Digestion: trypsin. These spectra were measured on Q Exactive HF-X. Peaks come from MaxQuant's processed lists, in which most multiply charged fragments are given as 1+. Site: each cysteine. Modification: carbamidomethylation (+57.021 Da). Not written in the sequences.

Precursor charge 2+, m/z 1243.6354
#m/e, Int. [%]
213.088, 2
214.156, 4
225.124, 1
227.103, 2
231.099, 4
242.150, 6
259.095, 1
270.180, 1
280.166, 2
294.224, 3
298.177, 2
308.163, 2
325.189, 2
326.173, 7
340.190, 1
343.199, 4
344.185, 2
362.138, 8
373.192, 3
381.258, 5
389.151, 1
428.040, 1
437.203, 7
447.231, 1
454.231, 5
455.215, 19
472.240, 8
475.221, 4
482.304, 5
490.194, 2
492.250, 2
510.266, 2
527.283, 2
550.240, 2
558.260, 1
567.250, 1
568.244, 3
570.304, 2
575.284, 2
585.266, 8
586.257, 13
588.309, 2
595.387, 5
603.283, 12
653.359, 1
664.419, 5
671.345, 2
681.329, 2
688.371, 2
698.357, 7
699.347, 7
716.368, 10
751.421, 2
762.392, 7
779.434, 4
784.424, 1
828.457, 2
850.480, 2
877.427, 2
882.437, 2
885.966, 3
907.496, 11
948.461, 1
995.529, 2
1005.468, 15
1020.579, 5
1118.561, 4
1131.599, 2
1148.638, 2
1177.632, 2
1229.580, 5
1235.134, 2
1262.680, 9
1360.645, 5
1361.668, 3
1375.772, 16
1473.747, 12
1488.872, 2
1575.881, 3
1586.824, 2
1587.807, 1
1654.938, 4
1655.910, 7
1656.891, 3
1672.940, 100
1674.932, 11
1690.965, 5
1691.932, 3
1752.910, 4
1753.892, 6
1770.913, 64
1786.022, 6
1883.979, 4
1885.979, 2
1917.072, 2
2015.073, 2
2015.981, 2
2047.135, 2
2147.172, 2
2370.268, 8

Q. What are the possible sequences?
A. QLTEMLPSILNQLGADS(ph)LTSLR(+6)
ID confidence: 99%

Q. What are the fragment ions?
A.
- 1672.94: y16-H3PO4
- 1770.91: y16
- 455.22: b4-NH3
- 1375.77: y13-H3PO4
- 1005.47: y9
- 586.26: b5-NH3
- 603.28: b5
- 1473.75: y13
- 907.50: y9-H3PO4
- 716.37: b6
- 1262.68: y12-H3PO4
- 585.27: b5-H2O
- 472.24: b4
- 362.14: int(TEM)
- 698.36: b6-H2O
- 326.17: b3-NH3
- 762.39: y6
- 699.35: b6-NH3
- 1753.89: y16-NH3
- 1786.02: y17-H3PO4
- 242.15: b2
- 454.23: b4-H2O
- 381.26: y3
- 1020.58: y10-H3PO4
- 595.39: y5
- 1360.65: y12
- 1229.58: y11-NH3
- 482.30: y4
- 664.42: y6-H3PO4
- 1752.91: y16-H2O
- 475.22: int(LTEM)
- 1118.56: y10
- 779.43: y7-H3PO4
- 214.16: a2
- 231.10: int(TE)
- 1883.98: y17
- 343.20: b3
- 1575.88: y15-H3PO4
- 885.97: y16++
- 294.22: y2
- 1586.82: y14
- 280.17: int(LPS-H2O)
- 213.09: int(TE-H2O)
- 1488.87: y14-H3PO4
- 298.18: int(LPS)
- 877.43: y7
- 1148.64: y11-H3PO4
- 688.37: a6
- 325.19: b3-H2O
- 1917.07: y18-H3PO4
- 995.53: b9-H2O
- 882.44: b8-H2O
- 344.19: int(LTE)
- 850.48: y8-H3PO4
- 2147.17: y20-H3PO4
- 575.28: a5
- 2015.07: y18
- 1235.13: precursor-NH3++
- 225.12: b2-NH3
- 948.46: y8